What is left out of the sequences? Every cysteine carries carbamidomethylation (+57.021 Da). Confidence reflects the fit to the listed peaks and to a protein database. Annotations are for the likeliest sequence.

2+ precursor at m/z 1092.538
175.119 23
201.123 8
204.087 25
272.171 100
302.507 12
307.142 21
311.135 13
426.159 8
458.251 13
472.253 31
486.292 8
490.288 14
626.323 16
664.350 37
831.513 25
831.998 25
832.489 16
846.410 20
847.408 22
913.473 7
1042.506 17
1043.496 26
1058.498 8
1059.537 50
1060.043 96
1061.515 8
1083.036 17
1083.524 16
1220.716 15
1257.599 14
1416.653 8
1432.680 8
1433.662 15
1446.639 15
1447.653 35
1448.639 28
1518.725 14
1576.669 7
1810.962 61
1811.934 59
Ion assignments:
- 175.119: y1+
- 1257.599: y11+
- 1083.524: precursor-H2O++
Peptide matches: {"NLTEDQLLAECGITNSIHR": "tentative, 60%", "something unlisted": "tentative, 40%"}
Neutral mass: 2183.061 Da

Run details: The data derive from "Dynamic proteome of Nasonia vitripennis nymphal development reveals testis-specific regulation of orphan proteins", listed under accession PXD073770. Organism: Nasonia vitripennis. The enzyme used for digestion was trypsin. Data were collected on Q Exactive HF.